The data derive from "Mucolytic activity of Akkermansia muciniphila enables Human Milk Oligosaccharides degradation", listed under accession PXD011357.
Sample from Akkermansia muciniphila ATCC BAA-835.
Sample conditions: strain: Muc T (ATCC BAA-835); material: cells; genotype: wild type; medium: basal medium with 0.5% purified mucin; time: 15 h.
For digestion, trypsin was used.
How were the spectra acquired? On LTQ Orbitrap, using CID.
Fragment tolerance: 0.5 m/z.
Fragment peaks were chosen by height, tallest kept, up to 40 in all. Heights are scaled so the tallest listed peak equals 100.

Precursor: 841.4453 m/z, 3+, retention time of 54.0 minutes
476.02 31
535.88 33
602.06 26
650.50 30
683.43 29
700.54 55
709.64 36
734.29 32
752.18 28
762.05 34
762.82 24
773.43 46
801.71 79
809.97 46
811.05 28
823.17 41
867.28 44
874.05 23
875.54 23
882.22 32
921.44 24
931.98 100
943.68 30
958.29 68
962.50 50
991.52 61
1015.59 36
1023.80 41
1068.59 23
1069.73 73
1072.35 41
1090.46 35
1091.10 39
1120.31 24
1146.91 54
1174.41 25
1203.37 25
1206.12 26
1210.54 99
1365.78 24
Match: LGITPQEHVNNITGQFLALWDR 0.90
Formula: C114H176N32O33
Theoretical neutral mass: 2521.3078 Da
Precursor error: +2.5 ppm
Source protein: Methionine--tRNA ligase (Amuc_2103, B2UPN4)
Order not shown by the fragments: L1-I3, P5-N11, I12-T13, G14-F16, A18-L19, W20-D21
Fragment ions:
931.98: b17²⁺
1069.73: y18²⁺
773.43: y6
709.64: b13²⁺
476.02: y3
1174.41: b21²⁺
1203.37: b11
1120.31: y19²⁺
875.54: b16²⁺